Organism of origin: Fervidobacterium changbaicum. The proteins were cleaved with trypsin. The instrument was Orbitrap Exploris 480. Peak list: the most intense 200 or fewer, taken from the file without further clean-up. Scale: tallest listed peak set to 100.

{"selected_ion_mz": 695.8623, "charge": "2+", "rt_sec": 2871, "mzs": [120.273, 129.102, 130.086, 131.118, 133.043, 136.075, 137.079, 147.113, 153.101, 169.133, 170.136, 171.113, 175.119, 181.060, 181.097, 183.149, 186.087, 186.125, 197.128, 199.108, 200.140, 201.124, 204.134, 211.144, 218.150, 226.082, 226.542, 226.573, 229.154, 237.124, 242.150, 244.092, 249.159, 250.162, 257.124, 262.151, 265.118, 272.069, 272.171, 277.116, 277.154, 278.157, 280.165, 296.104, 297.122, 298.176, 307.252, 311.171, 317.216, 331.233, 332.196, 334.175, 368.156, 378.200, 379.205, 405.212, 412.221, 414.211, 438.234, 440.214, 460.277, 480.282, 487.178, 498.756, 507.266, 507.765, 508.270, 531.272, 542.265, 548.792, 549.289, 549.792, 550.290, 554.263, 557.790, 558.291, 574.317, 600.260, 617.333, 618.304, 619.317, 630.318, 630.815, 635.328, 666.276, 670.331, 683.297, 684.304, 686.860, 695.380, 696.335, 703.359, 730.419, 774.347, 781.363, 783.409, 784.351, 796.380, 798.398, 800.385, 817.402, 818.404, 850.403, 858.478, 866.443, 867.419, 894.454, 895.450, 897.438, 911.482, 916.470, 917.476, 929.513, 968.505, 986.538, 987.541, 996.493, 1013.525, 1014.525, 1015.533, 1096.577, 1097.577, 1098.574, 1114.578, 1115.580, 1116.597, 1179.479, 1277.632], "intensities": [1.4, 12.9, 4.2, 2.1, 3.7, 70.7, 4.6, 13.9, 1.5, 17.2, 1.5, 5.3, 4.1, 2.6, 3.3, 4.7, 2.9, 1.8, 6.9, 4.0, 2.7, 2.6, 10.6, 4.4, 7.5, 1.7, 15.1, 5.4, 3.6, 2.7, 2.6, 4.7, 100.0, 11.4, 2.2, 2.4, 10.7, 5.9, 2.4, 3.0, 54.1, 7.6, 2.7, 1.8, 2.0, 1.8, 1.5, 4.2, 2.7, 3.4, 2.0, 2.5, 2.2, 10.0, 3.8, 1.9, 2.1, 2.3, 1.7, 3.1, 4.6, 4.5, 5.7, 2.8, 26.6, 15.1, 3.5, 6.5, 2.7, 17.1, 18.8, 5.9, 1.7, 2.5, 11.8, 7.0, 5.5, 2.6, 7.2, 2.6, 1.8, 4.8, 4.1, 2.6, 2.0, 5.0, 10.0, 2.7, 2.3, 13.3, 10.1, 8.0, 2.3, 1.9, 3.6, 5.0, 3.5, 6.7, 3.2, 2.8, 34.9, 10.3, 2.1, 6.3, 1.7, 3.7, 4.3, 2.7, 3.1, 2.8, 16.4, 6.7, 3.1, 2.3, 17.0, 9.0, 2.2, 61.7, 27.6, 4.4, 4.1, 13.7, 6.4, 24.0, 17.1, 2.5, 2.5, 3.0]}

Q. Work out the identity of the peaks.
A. y1-H2O at 129.102; y1-NH3 at 130.086; Y immonium at 136.075; Y immonium isotope at 137.079; y1 at 147.113; internal PV-CO at 169.133; internal PV-CO isotope at 170.136; internal TP-CO at 171.113; internal TP-H2O at 181.097; internal PV at 197.128; internal TP at 199.108; y2-H2O at 200.140; y2-NH3 at 201.124; y2 at 218.150; internal NE-H2O at 226.082; internal YT-CO at 237.124; internal NE at 244.092; a2 at 249.159; a2 isotope at 250.162; internal YT at 265.118; b2 at 277.154; b2 isotope at 278.157; internal TPV-H2O at 280.165; internal TPV at 298.176; internal PVN at 311.171; y3 at 331.233; b3 at 378.200; b3 isotope at 379.205; internal TPVN at 412.221; internal PVNE at 440.214; y4 at 460.277; internal NENE at 487.178; y9-NH3++ at 498.756; y9++ at 507.266; y9++ isotope at 507.765; y9++ 2nd isotope at 508.270; y10-H2O++ at 548.792; y10-H2O++ isotope at 549.289; y10-H2O++ 2nd isotope at 549.792; y10-H2O++ 3rd isotope at 550.290; y10++ at 557.790; y10++ isotope at 558.291; b5 at 574.317; y11-H2O++ at 630.318; y11-H2O++ isotope at 630.815; internal PVNENE at 683.297; internal PVNENE isotope at 684.304; p-H2O++ at 686.860; y6 at 703.359; b7-NH3 at 800.385; b7 at 817.402; b7 isotope at 818.404; y8 at 916.470; y8 isotope at 917.476; y9-NH3 at 996.493; y9 at 1013.525; y9 isotope at 1014.525; y9 2nd isotope at 1015.533; y10 at 1114.578; y10 isotope at 1115.580; y11 at 1277.632

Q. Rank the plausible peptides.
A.
  IYTPVNENEIAK: 0.99

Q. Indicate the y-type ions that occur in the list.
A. y1, y2, y3, y4, y6, y8, y9, y10 and y11.

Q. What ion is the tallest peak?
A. At m/z 249.159 the ion is a2, which denotes the first 2 residues (IY), charge 1+, minus CO.

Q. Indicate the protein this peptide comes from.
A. AAA family ATPase (CBS1_05155, A0ABX5QRX4), residues 235 to 246.

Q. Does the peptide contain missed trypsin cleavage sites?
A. No missed cleavages.